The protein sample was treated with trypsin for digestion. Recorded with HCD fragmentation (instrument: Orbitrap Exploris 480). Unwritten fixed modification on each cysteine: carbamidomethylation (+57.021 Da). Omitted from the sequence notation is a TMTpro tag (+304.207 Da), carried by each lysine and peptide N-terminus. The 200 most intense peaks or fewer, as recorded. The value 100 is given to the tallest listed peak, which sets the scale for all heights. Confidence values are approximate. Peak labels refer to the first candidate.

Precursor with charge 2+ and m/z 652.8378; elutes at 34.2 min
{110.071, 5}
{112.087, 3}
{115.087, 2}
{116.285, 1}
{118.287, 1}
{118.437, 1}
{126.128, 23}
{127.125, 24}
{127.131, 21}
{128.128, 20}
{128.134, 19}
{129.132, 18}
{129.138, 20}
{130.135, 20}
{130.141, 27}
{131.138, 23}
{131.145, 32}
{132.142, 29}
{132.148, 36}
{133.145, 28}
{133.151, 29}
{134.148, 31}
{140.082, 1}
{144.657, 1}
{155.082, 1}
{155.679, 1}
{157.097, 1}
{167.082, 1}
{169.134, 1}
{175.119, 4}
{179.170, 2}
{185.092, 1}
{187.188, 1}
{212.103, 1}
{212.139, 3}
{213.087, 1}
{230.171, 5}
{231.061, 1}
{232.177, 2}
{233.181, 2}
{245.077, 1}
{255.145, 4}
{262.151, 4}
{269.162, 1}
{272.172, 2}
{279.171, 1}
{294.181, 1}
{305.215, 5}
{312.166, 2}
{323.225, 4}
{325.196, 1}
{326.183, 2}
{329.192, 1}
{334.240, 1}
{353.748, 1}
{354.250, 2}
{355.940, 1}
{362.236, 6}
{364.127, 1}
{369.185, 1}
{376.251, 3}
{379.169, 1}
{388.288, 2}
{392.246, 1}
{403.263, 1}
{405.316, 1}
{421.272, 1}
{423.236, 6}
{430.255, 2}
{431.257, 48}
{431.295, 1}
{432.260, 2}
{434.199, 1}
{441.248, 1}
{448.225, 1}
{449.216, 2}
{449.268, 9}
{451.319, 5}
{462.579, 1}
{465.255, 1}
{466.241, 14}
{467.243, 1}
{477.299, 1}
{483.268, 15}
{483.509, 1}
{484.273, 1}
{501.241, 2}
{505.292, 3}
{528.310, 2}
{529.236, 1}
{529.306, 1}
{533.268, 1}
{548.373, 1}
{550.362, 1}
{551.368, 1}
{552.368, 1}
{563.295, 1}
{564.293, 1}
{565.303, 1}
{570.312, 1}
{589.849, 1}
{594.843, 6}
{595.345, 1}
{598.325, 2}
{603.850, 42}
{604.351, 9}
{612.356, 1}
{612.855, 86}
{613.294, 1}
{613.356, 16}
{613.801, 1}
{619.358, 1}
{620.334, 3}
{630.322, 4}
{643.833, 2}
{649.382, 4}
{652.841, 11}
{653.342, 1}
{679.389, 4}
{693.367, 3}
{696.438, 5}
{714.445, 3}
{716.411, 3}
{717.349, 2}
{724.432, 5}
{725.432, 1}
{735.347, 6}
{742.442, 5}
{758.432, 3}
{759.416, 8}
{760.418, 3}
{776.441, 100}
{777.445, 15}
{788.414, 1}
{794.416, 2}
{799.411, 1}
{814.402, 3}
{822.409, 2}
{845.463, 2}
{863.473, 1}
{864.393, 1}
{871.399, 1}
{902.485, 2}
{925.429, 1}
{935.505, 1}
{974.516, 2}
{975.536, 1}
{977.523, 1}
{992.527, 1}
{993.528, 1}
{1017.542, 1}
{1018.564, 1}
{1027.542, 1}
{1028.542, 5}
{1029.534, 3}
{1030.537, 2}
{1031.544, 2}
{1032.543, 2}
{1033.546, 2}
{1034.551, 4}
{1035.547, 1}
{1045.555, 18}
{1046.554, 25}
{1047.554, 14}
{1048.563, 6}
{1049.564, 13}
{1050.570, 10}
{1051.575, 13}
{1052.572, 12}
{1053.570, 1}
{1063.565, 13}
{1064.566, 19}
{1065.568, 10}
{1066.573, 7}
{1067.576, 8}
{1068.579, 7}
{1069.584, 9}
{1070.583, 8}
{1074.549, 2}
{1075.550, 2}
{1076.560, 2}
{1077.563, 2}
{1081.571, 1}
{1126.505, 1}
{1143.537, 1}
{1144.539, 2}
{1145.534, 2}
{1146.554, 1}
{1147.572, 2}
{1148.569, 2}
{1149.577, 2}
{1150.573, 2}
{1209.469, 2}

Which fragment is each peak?
y1 +R 175.119; y2 +P 272.172; y3 +G 329.192; y5 +PG 483.268; y7 +PV 679.389; y8 +P 776.441; b1 +G 362.236; b2 +S[+79.9663] 529.236; b5 +PPV 822.409; y2-NH3 255.145; y3-NH3 312.166; y4-NH3 369.185; y5-NH3 466.241; y8-NH3 759.416; y9-H3PO4 845.463; y9-H2O 925.429; y9-H3PO4 2+ 423.236; b2-H3PO4 431.257; b3-H3PO4 528.310; b5-H3PO4 724.432; a1 334.240; a2 501.241; a5 794.416; precursor-H3PO4 2+ 603.850; precursor-H2O 2+ 643.833; precursor 2+ 652.841; int(PG) 155.082; int(PGG) 212.103; int(PPV) 294.181; imm. R-NH3 112.087; whole tag 305.215; tag reporter 126.128; tag reporter 127.125; tag reporter 127.131; tag reporter 128.128; tag reporter 128.134; tag reporter 129.132; tag reporter 129.138; tag reporter 130.135; tag reporter 130.141; tag reporter 131.138; tag reporter 131.145; tag reporter 132.142; tag reporter 132.148; tag reporter 133.145; tag reporter 133.151; tag reporter 134.148; b2-H3PO4 isotope 432.260; y5-NH3 isotope 467.243; y5 isotope 484.273; precursor-H3PO4 2+ isotope 604.351; precursor 2+ isotope 653.342; b5-H3PO4 isotope 725.432; y8-NH3 isotope 760.418; y8 isotope 777.445

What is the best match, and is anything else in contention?
* GS[+79.9663]PPVPGGPR 0.99

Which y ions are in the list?
y1, y2, y3, y5, y7 and y8.

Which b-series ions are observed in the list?
b1, b2 and b5.

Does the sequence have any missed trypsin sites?
There are none.